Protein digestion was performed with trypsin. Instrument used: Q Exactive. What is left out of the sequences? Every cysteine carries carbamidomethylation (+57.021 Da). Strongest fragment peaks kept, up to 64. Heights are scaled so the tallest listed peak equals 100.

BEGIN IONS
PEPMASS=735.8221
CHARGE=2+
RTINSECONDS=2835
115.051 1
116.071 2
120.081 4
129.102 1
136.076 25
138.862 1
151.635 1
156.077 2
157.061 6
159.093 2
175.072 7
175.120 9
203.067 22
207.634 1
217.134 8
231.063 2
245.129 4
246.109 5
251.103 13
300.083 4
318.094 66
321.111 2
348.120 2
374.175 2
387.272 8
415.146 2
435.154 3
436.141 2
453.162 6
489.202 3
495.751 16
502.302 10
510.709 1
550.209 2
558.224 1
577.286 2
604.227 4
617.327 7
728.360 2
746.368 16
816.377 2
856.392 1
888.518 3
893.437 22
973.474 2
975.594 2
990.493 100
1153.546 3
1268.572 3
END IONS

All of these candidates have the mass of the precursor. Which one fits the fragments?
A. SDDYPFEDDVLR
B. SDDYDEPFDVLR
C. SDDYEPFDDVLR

A. Match counts for b and y ions: 13 for A, 10 for B and 11 for C.

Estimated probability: 99%
Identified fragments:
mz,ion
175.120,y1+
387.272,y3+
502.302,y4+
617.327,y5+
746.368,y6+
893.437,y7+
990.493,y8+
495.751,y8++
1153.546,y9+
577.286,y9++
1268.572,y10+
203.067,b2+
318.094,b3+
728.360,y6-H2O+
973.474,y8-NH3+
300.083,b3-H2O+
175.072,a2+
217.134,int(PF-CO)
231.063,int(DD)
245.129,int(PF)
374.175,int(PFE)
489.202,int(PFED)
604.227,int(PFEDD)
120.081,immonium F
136.076,immonium Y